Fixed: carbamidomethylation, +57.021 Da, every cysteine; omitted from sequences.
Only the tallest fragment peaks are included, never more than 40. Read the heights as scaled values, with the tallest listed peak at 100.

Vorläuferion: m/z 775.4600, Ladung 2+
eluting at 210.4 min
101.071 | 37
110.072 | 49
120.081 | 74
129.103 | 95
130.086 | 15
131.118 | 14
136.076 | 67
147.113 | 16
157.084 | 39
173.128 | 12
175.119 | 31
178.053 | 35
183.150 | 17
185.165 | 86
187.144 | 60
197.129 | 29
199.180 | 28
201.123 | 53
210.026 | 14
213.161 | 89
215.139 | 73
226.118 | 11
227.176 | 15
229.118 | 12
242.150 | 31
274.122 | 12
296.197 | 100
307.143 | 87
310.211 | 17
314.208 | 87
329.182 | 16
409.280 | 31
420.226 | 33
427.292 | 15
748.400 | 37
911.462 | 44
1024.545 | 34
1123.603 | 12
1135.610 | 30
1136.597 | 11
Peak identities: 147.113 (y1 +K), 307.143 (y2 +C), 420.226 (y3 +I), 748.400 (y6 +SLQ), 911.462 (y7 +Y), 1024.545 (y8 +L), 1123.603 (y9 +V), 213.161 (b2 +VL), 314.208 (b3 +T), 427.292 (b4 +L), 129.103 (y1-H2O), 130.086 (y1-NH3), 296.197 (b3-H2O), 409.280 (b4-H2O), 185.165 (a2), 173.128 (internal-SL-CO), 187.144 (internal-LT-CO), 197.129 (internal-LT-H2O), 201.123 (internal-SL), 215.139 (internal-LT), 242.150 (internal-LQ), 274.122 (internal-IC), 329.182 (internal-SLQ), 101.071 (Imm-Q), 136.076 (Imm-Y)
Possible identities:
1. VLTLVLYSLQICK (90%)
Elemental formula: C72H124N16O19S; Calculated monoisotopic mass: 1548.8949 Da; Error: +6.8 ppm; Explained intensity: 75%; Backbone bonds with an ion: 9 of 12; Organism: Homo sapiens

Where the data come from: Origin (species): Homo sapiens. The sample: material: peripheral blood mononuclear cells; treatment: inflammatory stimulation plus dexamethasone; extract: cytoplasmic proteins. Digestion was done with trypsin. Fragmented by HCD.